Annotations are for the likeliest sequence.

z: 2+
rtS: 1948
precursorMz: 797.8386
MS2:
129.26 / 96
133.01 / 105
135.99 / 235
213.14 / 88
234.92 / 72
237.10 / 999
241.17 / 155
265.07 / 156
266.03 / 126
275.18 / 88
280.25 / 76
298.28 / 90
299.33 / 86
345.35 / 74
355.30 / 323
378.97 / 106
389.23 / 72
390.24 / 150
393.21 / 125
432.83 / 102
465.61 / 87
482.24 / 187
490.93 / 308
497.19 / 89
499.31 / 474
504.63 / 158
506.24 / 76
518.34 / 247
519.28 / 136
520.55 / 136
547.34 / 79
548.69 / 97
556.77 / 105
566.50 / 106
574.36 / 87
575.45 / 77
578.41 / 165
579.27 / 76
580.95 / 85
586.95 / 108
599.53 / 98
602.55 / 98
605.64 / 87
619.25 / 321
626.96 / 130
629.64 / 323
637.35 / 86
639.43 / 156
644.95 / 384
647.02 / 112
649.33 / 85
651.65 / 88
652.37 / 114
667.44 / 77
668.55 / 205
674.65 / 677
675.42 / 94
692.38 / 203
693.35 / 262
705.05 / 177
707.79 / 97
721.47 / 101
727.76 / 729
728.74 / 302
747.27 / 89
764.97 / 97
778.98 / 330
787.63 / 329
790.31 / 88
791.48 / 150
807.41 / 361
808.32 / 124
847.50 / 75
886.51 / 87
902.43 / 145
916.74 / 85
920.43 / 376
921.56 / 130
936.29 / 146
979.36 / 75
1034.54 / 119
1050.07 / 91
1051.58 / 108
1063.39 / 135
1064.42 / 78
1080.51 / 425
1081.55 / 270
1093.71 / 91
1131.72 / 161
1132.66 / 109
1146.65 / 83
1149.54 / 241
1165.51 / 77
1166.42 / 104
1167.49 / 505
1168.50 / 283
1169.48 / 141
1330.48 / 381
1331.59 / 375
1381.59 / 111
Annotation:
a2: 237.10
y11: 1167.49
y10: 1080.51
y12: 1330.48
y9: 920.43
y12 M+1: 1331.59
y8: 807.41
y11 M+1: 1168.50
y10 M+1: 1081.55
immonium Y: 135.99
y7: 692.38
y6: 578.41
b2: 265.07
y4: 390.24
y9-18: 902.43
y10-17: 1063.39
y9 M+1: 921.56
y8 M+1: 808.32
b4-18: 497.19
y13^2+: 747.27
y8-17: 790.31
y3: 275.18
y10-17 M+1: 1064.42
y6 M+1: 579.27
Sequence: TYYSC[+57.0215]LDNSTDGAK
Match probability: 99%
Modified residues: carbamidomethylation on C5 | Calculated mass: 1593.6617 Da | Error: +0.6 ppm | Backbone bonds with an ion: 10 of 13 | Residues whose order the peaks leave open: S9-T10, G12-K14

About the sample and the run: The sample is from Arabidopsis thaliana. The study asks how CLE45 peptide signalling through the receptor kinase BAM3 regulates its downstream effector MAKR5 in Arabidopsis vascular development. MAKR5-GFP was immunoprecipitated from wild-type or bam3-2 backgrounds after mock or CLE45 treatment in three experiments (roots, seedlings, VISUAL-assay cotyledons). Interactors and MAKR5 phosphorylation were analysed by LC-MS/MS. Sample details: treatment: CLE45 peptide; material: roots; dose: 20 nM; time: 3 h treatment; extract: anti-GFP immunoprecipitate, gel lane 15-250 kDa. Protease used: trypsin. Data acquired on Orbitrap Fusion. Fragments were measured at unit resolution, so match them within 0.5 m/z.